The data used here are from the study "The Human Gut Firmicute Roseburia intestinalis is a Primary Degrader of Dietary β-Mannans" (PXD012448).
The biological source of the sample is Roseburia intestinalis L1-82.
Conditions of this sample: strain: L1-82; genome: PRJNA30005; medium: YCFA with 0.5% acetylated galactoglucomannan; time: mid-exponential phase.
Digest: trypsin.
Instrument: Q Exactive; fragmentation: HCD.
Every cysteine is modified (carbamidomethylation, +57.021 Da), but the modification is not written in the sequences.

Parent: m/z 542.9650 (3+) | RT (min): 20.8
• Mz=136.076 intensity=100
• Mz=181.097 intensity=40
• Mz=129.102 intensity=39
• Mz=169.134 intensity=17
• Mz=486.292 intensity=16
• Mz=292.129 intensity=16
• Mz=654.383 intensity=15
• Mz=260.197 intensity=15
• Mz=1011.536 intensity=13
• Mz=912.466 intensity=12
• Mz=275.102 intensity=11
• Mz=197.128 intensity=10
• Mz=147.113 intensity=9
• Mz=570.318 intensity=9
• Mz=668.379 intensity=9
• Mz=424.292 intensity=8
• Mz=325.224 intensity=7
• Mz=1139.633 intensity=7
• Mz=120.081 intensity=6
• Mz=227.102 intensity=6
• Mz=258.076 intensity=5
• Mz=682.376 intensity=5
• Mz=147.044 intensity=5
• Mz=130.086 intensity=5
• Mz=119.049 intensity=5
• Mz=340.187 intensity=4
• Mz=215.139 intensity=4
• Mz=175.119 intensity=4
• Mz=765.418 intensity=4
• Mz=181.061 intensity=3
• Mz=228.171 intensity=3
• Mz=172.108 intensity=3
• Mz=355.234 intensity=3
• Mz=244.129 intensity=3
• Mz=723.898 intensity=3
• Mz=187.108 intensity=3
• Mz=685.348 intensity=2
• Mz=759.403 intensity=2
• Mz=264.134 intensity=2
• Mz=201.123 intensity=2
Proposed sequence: YQPVKVEEPAPELK
Estimated confidence: almost certain, 99%
Mods: none
Explained intensity: 79%
Backbone bonds with an ion: 8 of 13
Measured neutral mass: 1625.873 Da
Stretches of unproven order: Y1-Q2, P3-V4, P9-A10, P11-E12
Identified fragments:
136.076	imm Y
129.102	y1-H2O
169.134	internal PV-CO
486.292	y4
292.129	b2
654.383	y6
260.197	y2
1011.536	y9
912.466	y8
275.102	b2-NH3
197.128	internal PV
147.113	y1
570.318	y10++
668.379	y12++
424.292	internal PVKV
325.224	internal PVK
1139.633	y10
227.102	internal EP
682.376	internal PVKVEE
130.086	y1-NH3
340.187	internal PEL
765.418	y7-H2O
228.171	internal VK
723.898	y13-NH3++
264.134	a2